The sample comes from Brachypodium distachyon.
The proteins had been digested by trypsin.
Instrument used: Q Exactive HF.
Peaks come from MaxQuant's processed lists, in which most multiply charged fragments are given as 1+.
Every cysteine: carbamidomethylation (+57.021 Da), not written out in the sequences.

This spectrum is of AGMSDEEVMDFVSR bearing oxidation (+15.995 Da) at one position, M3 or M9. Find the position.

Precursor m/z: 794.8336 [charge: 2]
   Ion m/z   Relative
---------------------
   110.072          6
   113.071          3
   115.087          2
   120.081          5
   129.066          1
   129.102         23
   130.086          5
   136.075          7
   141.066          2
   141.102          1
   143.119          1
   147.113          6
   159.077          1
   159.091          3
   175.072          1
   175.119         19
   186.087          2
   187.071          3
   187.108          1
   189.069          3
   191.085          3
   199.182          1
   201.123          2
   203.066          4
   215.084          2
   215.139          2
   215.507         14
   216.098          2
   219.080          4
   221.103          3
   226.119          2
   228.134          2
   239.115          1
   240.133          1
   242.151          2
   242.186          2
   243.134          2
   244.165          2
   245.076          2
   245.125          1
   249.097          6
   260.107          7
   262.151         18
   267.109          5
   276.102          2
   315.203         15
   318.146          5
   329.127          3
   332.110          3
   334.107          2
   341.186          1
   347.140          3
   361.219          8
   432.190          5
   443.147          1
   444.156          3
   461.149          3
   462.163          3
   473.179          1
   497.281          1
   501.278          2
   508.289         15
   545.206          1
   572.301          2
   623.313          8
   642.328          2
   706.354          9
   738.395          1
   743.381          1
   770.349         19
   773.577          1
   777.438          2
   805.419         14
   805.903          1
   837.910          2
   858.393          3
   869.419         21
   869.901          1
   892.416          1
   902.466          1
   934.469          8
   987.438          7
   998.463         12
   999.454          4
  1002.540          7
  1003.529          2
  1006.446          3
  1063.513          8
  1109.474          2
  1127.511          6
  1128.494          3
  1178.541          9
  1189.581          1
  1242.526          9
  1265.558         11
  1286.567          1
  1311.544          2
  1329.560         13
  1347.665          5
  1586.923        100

The site is M9, and the peptide is written AGMSDEEVM[+15.9949]DFVSR. Modification at M9 explains y_6 at 770.349, y_7 at 869.419 and y_11 at 1329.560; modification at M3 does not.

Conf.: 99%
What each peak is: imm F = 120.08 | b_2 = 129.07 | y_1 = 175.12 | y_2-NH3 = 245.13 | b_3 = 260.11 | y_2 = 262.15 | int(GMS) = 276.10 | b_4-H2O = 329.13 | int(SDE) = 332.11 | int(MSD) = 334.11 | b_4 = 347.14 | y_3 = 361.22 | b_5-H2O = 444.16 | int(SDEE) = 461.15 | b_5 = 462.16 | y_4 = 508.29 | y_5 = 623.31 | y_6-CH4SO = 706.35 | y_6 = 770.35 | y_7-CH4SO = 805.42 | y_7 = 869.42 | y_8-CH4SO = 934.47 | y_8 = 998.46 | y_9-CH4SO = 1063.51 | y_9 = 1127.51 | y_10-CH4SO = 1178.54 | y_10 = 1242.53 | y_11-CH4SO = 1265.56 | y_11-H2O = 1311.54 | y_11 = 1329.56